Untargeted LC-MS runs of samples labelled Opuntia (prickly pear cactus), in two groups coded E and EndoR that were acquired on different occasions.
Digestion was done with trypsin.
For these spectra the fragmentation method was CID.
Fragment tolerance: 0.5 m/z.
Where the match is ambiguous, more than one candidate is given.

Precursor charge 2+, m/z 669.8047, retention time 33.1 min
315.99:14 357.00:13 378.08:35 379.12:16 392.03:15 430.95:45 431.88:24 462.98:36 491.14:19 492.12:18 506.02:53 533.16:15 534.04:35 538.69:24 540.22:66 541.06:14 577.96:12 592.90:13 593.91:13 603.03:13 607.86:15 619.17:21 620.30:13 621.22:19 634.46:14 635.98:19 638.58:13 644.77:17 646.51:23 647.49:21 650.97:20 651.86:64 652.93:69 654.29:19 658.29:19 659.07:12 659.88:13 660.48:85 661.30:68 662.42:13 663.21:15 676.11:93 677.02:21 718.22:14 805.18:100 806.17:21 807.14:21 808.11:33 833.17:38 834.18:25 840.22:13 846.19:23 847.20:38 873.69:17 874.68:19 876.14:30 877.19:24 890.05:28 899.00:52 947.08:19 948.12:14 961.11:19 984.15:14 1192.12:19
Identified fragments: 378.08 = y3, 392.03 = b3, 462.98 = b4, 506.02 = y4, 534.04 = b5, 538.69 = y10 2+, 619.17 = y5, 660.48 = prec-H2O 2+, 663.21 = b6, 676.11 = y6, 677.02 = y6 M+1, 805.18 = y7, 806.17 = y7 M+1, 833.17 = b8, 834.18 = b8 M+1, 876.14 = y8, 961.11 = b9
ID: FDEAAEGLQC(+57.02)AK, very high, 99%
Precursor mass error: +2.0 ppm
Intensity explained: 38%
Neutral mass: 1337.595 Da
Specificity: one end was not made by the enzyme
Stretches of unproven order: F1-D2, C10-K12